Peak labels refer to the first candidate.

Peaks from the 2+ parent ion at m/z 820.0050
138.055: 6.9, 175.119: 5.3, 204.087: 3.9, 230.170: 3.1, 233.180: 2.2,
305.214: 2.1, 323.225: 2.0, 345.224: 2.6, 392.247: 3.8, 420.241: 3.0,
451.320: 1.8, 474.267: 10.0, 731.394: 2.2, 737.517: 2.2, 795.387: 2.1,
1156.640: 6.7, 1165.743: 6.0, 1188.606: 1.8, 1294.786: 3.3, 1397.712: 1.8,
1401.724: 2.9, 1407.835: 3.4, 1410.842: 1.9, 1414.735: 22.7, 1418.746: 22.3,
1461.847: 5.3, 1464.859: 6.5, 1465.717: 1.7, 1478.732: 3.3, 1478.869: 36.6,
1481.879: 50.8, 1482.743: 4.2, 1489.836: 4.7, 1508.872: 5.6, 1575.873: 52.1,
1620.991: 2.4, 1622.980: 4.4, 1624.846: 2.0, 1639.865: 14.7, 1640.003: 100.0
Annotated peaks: 175.119: y1; 305.214: tag ion; 345.224: y3; 474.267: y4; 737.517: b1; 1165.743: b5; 1294.786: b6
ID: (+304.21)-K(+304.21)LSLDELGR - more likely than not
Precursor neutral mass: 1637.995 Da

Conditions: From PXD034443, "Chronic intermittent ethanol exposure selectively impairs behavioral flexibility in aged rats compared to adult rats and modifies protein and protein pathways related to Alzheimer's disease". This one is from Rattus norvegicus. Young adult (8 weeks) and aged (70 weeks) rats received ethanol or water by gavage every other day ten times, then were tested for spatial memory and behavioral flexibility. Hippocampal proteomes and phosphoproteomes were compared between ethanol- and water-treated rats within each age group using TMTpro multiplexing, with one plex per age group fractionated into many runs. Conditions of this sample: material: hippocampus; time: aged (70 weeks old at start); tmt mix: ethanol gavage and water gavage rats; fraction: 11. Protease for the digest: trypsin. Instrument: Q Exactive HF.